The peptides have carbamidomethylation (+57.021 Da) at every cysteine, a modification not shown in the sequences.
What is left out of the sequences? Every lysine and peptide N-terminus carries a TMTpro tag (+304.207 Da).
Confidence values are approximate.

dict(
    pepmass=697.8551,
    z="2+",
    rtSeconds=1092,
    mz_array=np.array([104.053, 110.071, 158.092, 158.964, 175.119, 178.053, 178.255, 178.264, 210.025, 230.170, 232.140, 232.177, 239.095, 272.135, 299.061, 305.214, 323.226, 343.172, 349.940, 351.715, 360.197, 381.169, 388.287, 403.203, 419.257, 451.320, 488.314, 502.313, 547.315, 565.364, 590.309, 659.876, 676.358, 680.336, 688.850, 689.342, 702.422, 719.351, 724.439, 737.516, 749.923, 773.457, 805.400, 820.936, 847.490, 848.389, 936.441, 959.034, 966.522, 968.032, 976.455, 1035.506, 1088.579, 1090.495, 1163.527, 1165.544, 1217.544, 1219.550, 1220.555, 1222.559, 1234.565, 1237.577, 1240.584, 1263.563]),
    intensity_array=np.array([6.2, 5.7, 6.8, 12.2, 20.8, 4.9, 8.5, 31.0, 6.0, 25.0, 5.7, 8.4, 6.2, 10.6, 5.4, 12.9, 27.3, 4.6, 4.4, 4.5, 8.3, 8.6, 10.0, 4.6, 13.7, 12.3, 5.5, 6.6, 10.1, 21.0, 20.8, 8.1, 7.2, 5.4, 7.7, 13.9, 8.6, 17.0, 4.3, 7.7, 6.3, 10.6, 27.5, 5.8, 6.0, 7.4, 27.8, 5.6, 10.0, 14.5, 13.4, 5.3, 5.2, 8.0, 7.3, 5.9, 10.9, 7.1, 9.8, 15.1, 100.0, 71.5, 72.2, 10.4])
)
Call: NQEEMVAGGR, very high, 99%
Mods: only the fixed ones; Monoisotopic mass: 1393.6945 Da; Mass error: +0.9 ppm; Bonds covered: 8 of 9; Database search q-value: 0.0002; Protein match: Obscurin (Obscn, A2AAJ9); Precursor neutral mass: 1393.696 Da
Annotation: 104.053 (imm M), 158.092 (y1-NH3), 175.119 (y1), 232.140 (y2), 272.135 (y3-NH3), 305.214 (intact tag), 343.172 (y4-NH3), 360.197 (y4), 419.257 (b1), 547.315 (b2), 590.309 (y6), 676.358 (b3), 688.850 (p-H2O 2+), 689.342 (p-NH3 2+), 719.351 (y7), 805.400 (b4), 848.389 (y8), 936.441 (b5), 976.455 (y9), 1035.506 (b6)

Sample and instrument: Organism of origin: Mus musculus. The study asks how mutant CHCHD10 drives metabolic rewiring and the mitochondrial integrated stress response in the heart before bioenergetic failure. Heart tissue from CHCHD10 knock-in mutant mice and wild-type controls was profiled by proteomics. The sample: material: heart. Digested with trypsin. The mass spectrometer used was Orbitrap Fusion Lumos, with HCD as the fragmentation method.